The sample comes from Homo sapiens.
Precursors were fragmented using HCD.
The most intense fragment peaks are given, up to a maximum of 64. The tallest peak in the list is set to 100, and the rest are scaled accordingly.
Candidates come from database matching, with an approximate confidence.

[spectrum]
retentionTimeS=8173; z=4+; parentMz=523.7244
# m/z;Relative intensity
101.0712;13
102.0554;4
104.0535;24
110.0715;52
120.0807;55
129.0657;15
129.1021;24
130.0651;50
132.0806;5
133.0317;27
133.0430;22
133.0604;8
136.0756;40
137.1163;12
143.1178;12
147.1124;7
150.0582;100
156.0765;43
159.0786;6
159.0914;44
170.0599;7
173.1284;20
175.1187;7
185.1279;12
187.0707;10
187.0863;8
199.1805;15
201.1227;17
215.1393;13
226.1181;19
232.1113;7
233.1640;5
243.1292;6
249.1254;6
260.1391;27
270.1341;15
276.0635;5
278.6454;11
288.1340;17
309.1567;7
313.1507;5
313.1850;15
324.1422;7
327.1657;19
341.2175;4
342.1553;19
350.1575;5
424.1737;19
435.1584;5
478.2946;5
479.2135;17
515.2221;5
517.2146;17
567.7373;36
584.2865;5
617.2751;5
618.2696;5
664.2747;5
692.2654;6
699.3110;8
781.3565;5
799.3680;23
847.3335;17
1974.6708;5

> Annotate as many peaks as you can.
101.07	immonium Q
110.07	immonium H
133.04	immonium C(cam)
156.08	y1
159.09	immonium W
226.12	b2
309.16	b3-H2O
324.14	y2-H2O
327.17	b3
342.16	y2
424.17	y6++
435.16	int. C[Carbamidomethyl]HH
479.21	y3
517.21	y7++
567.74	y8++
584.29	b5
617.28	y9++
699.31	b6
847.33	y6

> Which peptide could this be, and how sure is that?
PQTWADC[Carbamidomethyl]VTWAC[Carbamidomethyl]HHWH
Confidence in the match: near certain, 99%
Next best: none